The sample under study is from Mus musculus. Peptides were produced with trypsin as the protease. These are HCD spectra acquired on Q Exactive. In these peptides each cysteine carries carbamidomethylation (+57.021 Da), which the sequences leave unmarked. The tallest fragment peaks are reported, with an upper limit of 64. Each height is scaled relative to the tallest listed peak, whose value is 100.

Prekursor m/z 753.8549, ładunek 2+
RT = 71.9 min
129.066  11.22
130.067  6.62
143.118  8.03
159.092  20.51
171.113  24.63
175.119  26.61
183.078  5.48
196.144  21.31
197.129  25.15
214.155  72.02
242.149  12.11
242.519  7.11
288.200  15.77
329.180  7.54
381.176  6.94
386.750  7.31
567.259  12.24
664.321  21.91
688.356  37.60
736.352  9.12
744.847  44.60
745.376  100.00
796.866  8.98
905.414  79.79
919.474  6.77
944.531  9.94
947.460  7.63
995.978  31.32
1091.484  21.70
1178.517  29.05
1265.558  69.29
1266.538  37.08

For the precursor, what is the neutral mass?
1505.695 Da, obtained as 2 × (m/z − 1.00728).

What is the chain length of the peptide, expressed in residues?
Its length is 13 residues.

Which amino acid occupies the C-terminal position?
Residue: arginine (R).

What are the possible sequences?
1. QLSSWCGPSSEIR (prob. 99%)

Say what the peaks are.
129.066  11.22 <none>
130.067  6.62 <none>
143.118  8.03 <none>
159.092  20.51 <imm(W)>
171.113  24.63 <none>
175.119  26.61 <y1>
183.078  5.48 <none>
196.144  21.31 <none>
197.129  25.15 <none>
214.155  72.02 <a2>
242.149  12.11 <b2>
242.519  7.11 <none>
288.200  15.77 <y2>
329.180  7.54 <b3>
381.176  6.94 <none>
386.750  7.31 <none>
567.259  12.24 <none>
664.321  21.91 <none>
688.356  37.60 <y6>
736.352  9.12 <none>
744.847  44.60 <precursor-H2O^2>
745.376  100.00 <y7>
796.866  8.98 <none>
905.414  79.79 <y8>
919.474  6.77 <none>
944.531  9.94 <none>
947.460  7.63 <none>
995.978  31.32 <none>
1091.484  21.70 <y9>
1178.517  29.05 <y10>
1265.558  69.29 <y11>
1266.538  37.08 <none>

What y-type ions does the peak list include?
y1, y2, y6, y7, y8, y9, y10 and y11.